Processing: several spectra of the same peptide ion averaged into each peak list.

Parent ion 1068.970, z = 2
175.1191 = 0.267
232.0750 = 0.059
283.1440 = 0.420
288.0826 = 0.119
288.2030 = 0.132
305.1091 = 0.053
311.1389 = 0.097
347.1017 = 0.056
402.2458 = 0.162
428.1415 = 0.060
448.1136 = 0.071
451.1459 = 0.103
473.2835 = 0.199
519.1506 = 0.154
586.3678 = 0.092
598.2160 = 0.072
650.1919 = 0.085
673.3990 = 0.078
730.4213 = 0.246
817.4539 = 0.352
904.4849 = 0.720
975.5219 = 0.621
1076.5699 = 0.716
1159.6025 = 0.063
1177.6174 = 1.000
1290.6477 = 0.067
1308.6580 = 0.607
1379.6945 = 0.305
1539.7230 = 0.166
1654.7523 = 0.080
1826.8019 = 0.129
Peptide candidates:
- FYN(deam)GDC(cam)AMTTASSGSLANIR, 99%
Mods: deamidation on N3 and carbamidomethylation on C6
Share of listed intensity explained: 95%
From protein: sn-glycerol-3-phosphate-binding periplasmic protein UgpB (ugpB, P0AG80)
Organism: Escherichia coli
Stretches of unproven order: F1-Y2, N3-G4
Ion assignments: 175.1191: y1, 232.0750: int(C(cam)A), 283.1440: a2, 288.0826: int(N(deam)GD), 288.2030: y2, 311.1389: b2, 347.1017: int(DC(cam)A), 402.2458: y3, 448.1136: int(N(deam)GDC(cam)), 451.1459: int(YN(deam)GD), 473.2835: y4, 586.3678: y5, 598.2160: b5, 673.3990: y6, 730.4213: y7, 817.4539: y8, 904.4849: y9, 975.5219: y10, 1076.5699: y11, 1159.6025: y12-H2O, 1177.6174: y12, 1290.6477: y13-H2O, 1308.6580: y13, 1379.6945: y14, 1539.7230: y15, 1654.7523: y16, 1826.8019: y18

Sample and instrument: In terms of species, the sample is from Escherichia coli. Fragmentation: HCD.